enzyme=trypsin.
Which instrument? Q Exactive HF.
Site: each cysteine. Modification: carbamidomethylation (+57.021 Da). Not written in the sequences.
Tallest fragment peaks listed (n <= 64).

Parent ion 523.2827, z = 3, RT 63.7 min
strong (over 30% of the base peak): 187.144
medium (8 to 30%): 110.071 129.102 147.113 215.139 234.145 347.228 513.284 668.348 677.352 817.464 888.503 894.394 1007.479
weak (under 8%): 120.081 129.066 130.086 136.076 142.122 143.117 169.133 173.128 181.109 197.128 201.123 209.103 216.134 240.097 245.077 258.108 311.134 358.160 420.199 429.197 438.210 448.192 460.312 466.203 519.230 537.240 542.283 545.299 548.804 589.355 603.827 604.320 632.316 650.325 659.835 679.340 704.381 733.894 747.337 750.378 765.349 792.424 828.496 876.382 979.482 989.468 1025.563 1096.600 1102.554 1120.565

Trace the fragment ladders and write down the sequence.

The uncharged mass of the precursor at m/z 523.2827 (3+) is 1566.826 Da.

The y-ion series, read from the C-terminus, with a start of 19.018 (water plus a proton):
y1 147.113: +128.095 = K
y2 234.145: +87.032 = S
y3 347.228: +113.083 = L/I
y4 460.312: +113.084 = L/I
y5 589.355: +129.043 = E
y6 704.381: +115.026 = D
y7 817.464: +113.083 = L/I
y8 888.503: +71.039 = A
y9 1025.563: +137.060 = H
y10 1096.600: +71.037 = A
Interval from the last y ion to the full peptide (MH+): 471.23 = unidentified residues

We read the b series from the N-terminus, starting from a proton (1.007):
b2 215.139: +214.132 = maybe L/I + T; order not shown
b 979.482: +764.343 = unidentified residues

b 215.139 plus y 1096.600 differs from the neutral mass plus two protons by 257.10 = maybe A + W, or C(+57.02) + P, or E + Q; order not shown

Together the steps give <214.132><257.10>AHALDELLSK, with each open stretch written as its mass. Read L as L or I.

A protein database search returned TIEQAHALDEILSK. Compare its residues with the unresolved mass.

Gap 214.132 -> TI (214.132)
Gap 257.10 -> EQ (257.101)
Whole peptide: calculated 1566.825 Da, measured 1566.826.

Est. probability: 99%
What each peak is: a2 187.144, y2 234.145, y1-H2O 129.102, y12-H2O++ 668.348, y8 888.503, y1 147.113, y12++ 677.352, b2 215.139, y3 347.228, immonium H 110.071, y9++ 513.284, y7 817.464, y9 1025.563, y1-NH3 130.086, int(EQ-H2O) 240.097, y6 704.381, y2-H2O 216.134, int(AH) 209.103, y10 1096.600, y11-NH3++ 604.320, int(EQAH) 466.203, y5 589.355, int(EQ) 258.108, y10++ 548.804, y4 460.312, int(AH-CO) 181.109, int(LDE) 358.160, int(LS) 201.123, y13++ 733.894, y11-H2O++ 603.827, int(ALDE) 429.197, int(LS-CO) 173.128, b2-H2O 197.128, int(DE) 245.077, b9 979.482